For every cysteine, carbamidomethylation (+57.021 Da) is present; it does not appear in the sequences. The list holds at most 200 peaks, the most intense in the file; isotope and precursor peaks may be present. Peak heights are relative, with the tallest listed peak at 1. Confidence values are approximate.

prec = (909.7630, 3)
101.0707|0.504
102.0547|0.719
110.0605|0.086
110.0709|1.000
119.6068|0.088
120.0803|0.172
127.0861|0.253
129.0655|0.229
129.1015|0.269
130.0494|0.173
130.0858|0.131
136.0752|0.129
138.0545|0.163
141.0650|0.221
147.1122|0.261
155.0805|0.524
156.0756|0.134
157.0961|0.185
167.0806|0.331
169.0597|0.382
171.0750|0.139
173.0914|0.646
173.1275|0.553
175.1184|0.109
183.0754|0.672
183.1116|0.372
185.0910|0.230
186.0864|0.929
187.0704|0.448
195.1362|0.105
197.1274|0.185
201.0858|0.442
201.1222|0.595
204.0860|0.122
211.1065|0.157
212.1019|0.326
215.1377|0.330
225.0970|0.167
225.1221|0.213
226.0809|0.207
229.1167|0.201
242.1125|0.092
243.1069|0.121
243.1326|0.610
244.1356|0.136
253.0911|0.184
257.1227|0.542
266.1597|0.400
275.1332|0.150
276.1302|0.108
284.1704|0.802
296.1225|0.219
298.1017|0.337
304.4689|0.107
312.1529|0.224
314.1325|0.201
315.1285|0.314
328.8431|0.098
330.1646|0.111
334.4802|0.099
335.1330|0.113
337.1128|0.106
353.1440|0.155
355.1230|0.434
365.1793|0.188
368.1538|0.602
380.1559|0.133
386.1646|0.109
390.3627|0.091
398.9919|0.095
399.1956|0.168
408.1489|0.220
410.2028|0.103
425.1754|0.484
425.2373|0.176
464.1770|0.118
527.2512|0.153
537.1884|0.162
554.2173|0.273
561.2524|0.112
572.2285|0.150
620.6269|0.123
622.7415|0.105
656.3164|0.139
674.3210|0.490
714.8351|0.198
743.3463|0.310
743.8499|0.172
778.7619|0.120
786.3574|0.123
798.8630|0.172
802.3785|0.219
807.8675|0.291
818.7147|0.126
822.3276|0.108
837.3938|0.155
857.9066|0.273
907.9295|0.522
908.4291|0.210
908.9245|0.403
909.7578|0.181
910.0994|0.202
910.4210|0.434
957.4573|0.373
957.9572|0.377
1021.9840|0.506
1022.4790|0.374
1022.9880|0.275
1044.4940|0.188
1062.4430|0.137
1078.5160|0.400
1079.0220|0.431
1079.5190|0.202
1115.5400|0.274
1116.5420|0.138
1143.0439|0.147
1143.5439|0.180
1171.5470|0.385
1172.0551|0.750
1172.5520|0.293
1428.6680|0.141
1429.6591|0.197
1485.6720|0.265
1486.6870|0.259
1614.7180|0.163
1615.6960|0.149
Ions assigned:
y1	147.1122
y2	284.1704
y3	399.1956
y4	527.2512
y5	674.3210
y6	802.3785
y8	1044.4940
y9	1115.5400
y12	1428.6680
y12^2+	714.8351
y13	1485.6720
y13^2+	743.3463
y14	1614.7180
y14^2+	807.8675
y16^2+	907.9295
y17^2+	957.4573
y18^2+	1021.9840
y19^2+	1078.5160
y20^2+	1143.0439
y21^2+	1171.5470
b2	201.0858
b4	386.1646
b6	572.2285
y1-H2O	129.1015
y1-NH3	130.0858
y2-H2O	266.1597
y5-H2O	656.3164
y14-H2O^2+	798.8630
b2-H2O	183.0754
b4-H2O	368.1538
b5-H2O	425.1754
b6-H2O	554.2173
a1	102.0547
a2	173.0914
precursor^3+	909.7578
internal GP-CO	127.0861
internal AG	129.0655
internal GP	155.0805
internal PS-CO	157.0961
internal PS-H2O	167.0806
internal GE-H2O	169.0597
internal VT-CO	173.1275
internal VT-H2O	183.1116
internal PS	185.0910
internal GQ	186.0864
internal GE	187.0704
internal VT	201.1222
internal EV-H2O	211.1065
internal EL-CO	215.1377
internal DH-CO	225.0970
internal EL-H2O	225.1221
internal EV	229.1167
internal GPS	242.1125
internal GQG	243.1069
internal EL	243.1326
internal DH	253.0911
internal AGQ	257.1227
internal QF	276.1302
internal PSE-H2O	296.1225
internal EVT-H2O	312.1529
internal PSE	314.1325
internal QGE	315.1285
internal EVT	330.1646
immonium Q	101.0707
immonium H	110.0709
immonium F	120.0803
internal EL M+1	244.1356
y13^2+ M+1	743.8499
y16^2+ M+1	908.4291
y16^2+ M+2	908.9245
precursor^3+ M+1	910.0994
y17^2+ M+1	957.9572
y18^2+ M+1	1022.4790
y18^2+ M+2	1022.9880
y19^2+ M+1	1079.0220
y19^2+ M+2	1079.5190
y9 M+1	1116.5420
y20^2+ M+1	1143.5439
y21^2+ M+1	1172.0551
y21^2+ M+2	1172.5520
y12 M+1	1429.6591
y13 M+1	1486.6870
Putative peptide: EAGQGELEVTVEGPSEAELQFQDHK (99%)
Mods: none
Theoretical neutral mass: 2726.2671 Da
Error: +0.0 ppm
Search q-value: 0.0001
Neutral mass: 2726.267 Da

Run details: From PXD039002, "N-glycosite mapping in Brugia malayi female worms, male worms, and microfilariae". Organism: Brugia malayi. Sample conditions: material: whole worms; time: adult male; treatment: PNGase F deglycosylation in 18O water; extract: total tryptic peptides (no enrichment). Digest: trypsin. Instrument: Q Exactive.